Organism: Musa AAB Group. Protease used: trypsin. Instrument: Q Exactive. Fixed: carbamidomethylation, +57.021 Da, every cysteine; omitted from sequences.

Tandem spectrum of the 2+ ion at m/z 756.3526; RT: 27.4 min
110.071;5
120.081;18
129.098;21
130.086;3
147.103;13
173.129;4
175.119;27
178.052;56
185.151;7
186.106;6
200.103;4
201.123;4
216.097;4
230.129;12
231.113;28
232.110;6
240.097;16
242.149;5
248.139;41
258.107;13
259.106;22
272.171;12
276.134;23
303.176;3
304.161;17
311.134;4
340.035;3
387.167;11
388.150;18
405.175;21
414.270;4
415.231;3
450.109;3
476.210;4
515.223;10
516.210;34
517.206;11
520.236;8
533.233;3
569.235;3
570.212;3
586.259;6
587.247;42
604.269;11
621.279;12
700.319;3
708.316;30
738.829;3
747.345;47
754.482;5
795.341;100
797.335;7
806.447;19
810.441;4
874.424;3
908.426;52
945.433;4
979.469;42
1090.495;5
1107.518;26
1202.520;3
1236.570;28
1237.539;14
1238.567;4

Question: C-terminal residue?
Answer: R (arginine).

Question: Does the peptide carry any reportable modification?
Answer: The answer is no.

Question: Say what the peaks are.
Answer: 175.119 [y1] | 304.161 [y2] | 520.236 [y4] | 621.279 [y5] | 708.316 [y6] | 795.341 [y7] | 908.426 [y8] | 979.469 [y9] | 1107.518 [y10] | 1236.570 [y11] | 276.134 [b2] | 405.175 [b3] | 533.233 [b4] | 604.269 [b5] | 1090.495 [y10-NH3] | 259.106 [b2-NH3] | 387.167 [b3-H2O] | 388.150 [b3-NH3] | 515.223 [b4-H2O] | 516.210 [b4-NH3] | 586.259 [b5-H2O] | 587.247 [b5-NH3] | 700.319 [b6-NH3] | 248.139 [a2] | 747.345 [prec-H2O^2] | 173.129 [internal LS-CO] | 200.103 [internal QA] | 201.123 [internal LS] | 240.097 [internal EQ-H2O] | 258.107 [internal EQ] | 476.210 [internal FEQA] | 120.081 [imm(F)]

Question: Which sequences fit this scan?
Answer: QFEQALSSTSEER, probability 99%